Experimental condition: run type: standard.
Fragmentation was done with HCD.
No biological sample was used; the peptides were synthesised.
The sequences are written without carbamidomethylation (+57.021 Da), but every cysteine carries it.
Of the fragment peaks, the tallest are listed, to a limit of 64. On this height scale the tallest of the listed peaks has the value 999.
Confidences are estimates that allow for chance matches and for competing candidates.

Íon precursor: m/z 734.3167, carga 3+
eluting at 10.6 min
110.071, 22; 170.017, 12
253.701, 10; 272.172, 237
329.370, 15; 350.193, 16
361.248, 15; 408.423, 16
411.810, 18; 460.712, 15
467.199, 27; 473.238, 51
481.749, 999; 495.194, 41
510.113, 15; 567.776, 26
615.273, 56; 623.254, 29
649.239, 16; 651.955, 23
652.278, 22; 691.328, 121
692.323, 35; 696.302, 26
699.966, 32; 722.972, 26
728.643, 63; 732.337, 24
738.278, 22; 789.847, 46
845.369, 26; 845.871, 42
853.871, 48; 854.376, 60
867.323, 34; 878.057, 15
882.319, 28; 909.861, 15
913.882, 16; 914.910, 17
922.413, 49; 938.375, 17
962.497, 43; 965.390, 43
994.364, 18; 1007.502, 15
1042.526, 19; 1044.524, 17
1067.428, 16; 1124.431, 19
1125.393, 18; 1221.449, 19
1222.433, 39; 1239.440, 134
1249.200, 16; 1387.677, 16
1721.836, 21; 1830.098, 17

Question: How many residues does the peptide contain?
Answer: Residue count: 19.

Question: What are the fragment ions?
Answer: {"y2 +PR": 272.172, "y8": 962.497, "y8^2+": 481.749, "y10^2+ +GD": 567.776, "y13^2+ +EAE": 732.337, "y14^2+ +D": 789.847, "y15^2+ +Q": 853.871, "y16^2+ +H": 922.413, "y16^3+": 615.273, "b4": 495.194, "b5 +Q": 623.254, "b6 +D": 738.278, "b7 +E": 867.323, "b8 +A": 938.375, "b10 +EG": 1124.431, "b11 +D": 1239.440, "b17^2+": 965.390, "y8-NH3^2+": 473.238, "y15-NH3^2+": 845.369, "y16-NH3^2+": 913.882, "b11-H2O": 1221.449, "b11-NH3": 1222.433, "a4": 467.199, "p-NH3^3+": 728.643, "PGNRHE internal": 691.328, "imm H": 110.071, "y15-NH3^2+ iso1": 845.871, "y15^2+ iso1": 854.376}

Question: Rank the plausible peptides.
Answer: DNQHQDEAEGDPGNRHEPR (99%)